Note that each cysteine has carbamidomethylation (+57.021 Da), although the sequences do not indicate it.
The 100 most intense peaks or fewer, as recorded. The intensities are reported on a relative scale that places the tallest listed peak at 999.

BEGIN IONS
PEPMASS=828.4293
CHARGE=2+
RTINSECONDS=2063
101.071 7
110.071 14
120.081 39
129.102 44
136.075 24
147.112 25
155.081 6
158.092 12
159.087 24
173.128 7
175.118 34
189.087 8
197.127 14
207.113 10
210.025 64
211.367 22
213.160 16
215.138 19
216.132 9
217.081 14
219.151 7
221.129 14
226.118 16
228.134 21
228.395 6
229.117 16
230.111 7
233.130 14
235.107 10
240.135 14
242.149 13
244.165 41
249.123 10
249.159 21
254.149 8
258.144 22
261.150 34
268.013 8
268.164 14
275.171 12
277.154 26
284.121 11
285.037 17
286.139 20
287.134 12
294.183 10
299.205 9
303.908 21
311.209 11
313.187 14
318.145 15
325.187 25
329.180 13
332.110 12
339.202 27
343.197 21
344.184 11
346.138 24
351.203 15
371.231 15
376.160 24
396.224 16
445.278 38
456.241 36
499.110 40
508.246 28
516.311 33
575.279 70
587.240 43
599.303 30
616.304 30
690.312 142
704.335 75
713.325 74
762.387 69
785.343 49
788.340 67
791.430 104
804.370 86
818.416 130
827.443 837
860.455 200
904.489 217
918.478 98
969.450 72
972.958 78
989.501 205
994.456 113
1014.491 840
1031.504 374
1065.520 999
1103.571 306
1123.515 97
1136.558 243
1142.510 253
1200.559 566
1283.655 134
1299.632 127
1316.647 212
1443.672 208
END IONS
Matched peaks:
158.09	y1-NH3+
175.12	y1+
213.16	b2+
240.14	int(LGS-H2O)
258.14	int(LGS)
284.12	int(GEP)
286.14	int(VGE)
325.19	int(PIN)
339.20	b4-H2O+
376.16	y2-NH3+
690.31	y5+
713.33	y13-H2O++
804.37	y6+
1014.49	y8+
1200.56	y10+
1299.63	y11+
1443.67	y13+
Peptide: VLGSVGEPINPEAW[Dioxidation]R
Match confidence: strong
Mods: dioxidation on W14 | Elemental formula: C73H114N20O24 | Monoisotopic mass: 1654.8315 Da | Backbone bonds with an ion: 7 of 14 | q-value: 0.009 | From protein: acetate--CoA ligase (PPAR00522_LOCUS4459, A0A7S0UP38) | Position in protein: 28-42 | Neutral mass: 1654.844 Da | Residues whose order the peaks leave open: V1-L2, G3-S4, G6-E7, P8-I9, P11-W14

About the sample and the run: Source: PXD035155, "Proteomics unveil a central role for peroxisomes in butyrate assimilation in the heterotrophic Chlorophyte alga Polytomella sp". The sample under study is from Polytomella sp. SAG 198.80. Conditions of this sample: strain: SAG 198.80; material: cells; medium: HBP medium with butyrate (1 gC/L); time: exponential growth phase. Peptides were produced with trypsin as the protease. Measurements were performed with Q Exactive HF as the instrument.